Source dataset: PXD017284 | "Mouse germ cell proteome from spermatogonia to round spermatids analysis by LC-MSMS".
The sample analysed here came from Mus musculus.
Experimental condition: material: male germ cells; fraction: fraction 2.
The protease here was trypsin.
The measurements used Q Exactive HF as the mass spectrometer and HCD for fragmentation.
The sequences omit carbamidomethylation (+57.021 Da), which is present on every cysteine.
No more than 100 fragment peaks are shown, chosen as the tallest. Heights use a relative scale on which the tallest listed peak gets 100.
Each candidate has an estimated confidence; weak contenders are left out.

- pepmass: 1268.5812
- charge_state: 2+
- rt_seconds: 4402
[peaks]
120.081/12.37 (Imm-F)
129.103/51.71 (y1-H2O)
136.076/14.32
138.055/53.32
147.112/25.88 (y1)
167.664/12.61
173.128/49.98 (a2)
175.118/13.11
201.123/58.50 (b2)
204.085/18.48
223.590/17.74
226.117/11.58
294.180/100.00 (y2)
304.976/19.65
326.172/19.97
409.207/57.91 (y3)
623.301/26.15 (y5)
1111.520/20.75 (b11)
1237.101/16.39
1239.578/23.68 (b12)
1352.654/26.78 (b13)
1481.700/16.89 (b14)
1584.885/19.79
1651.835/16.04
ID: TVLSANADHMAQIEGLM[Oxidation]DDVDFK
ID confidence: 90%
Mods: oxidation on M17; Chemical formula: C107H170N28O39S2; Calculated mass: 2535.1621 Da; Mass error: -5.6 ppm; Bond coverage: 9 of 22; From protein: Hypoxia up-regulated protein 1 (Hyou1, Q9JKR6); Location: 318-340; Neutral mass: 2535.148 Da; Stretches of unproven order: T1-V2, L3-A11, G15-D18, D19-V20